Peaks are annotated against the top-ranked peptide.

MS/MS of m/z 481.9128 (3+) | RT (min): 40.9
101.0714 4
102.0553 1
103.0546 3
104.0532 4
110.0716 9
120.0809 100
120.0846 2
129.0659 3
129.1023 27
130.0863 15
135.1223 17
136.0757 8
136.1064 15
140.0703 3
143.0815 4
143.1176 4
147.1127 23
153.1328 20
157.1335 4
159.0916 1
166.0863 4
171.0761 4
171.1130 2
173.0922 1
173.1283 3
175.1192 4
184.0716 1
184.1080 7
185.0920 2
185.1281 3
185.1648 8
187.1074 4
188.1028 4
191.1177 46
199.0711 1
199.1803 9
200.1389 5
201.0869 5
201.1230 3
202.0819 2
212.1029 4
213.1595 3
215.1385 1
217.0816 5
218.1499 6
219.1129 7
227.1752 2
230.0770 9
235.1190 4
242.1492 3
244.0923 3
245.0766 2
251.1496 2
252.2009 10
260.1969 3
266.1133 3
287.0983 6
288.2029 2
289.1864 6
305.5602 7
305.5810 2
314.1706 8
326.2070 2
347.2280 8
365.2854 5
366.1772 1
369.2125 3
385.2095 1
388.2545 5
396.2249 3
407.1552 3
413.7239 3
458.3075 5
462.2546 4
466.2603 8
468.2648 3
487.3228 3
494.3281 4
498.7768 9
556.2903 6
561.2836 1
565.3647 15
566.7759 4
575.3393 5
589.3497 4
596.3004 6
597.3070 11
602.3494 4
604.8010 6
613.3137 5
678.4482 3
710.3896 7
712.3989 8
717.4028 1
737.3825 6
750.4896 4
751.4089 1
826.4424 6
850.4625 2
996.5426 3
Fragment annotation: H immonium at 110.0716; F immonium at 120.0809; y1-18 at 129.1023; y1-17 at 130.0863; y1 at 147.1127; a2 at 191.1177; b2 at 219.1129; y2 at 260.1969; internal NDG at 287.0983; y3 at 347.2280; internal HLD at 366.1772; y7^2 at 413.7239; y4 at 462.2546; y9^2 at 498.7768; y10^2 at 556.2903; y5 at 575.3393; y11-17^2 at 604.8010; y11^2 at 613.3137; y6 at 712.3989; y7 at 826.4424; y9 at 996.5426
Assignment: AFNDGLNHLDSLK
Assignment confidence: 99%
Modified residues: none
Formula: C63H98N18O21
Theoretical neutral mass: 1442.7154 Da
Precursor mass error: +0.8 ppm
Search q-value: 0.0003
Observed mass: 1442.717 Da
Peptide ends: one end was not made by the enzyme

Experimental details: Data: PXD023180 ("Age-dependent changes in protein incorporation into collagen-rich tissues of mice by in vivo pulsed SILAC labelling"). This sample is of Mus musculus origin. Experimental condition: treatment: pulsed SILAC heavy lysine diet. The peptides come from proteins digested with trypsin. Fragmentation was carried out by HCD.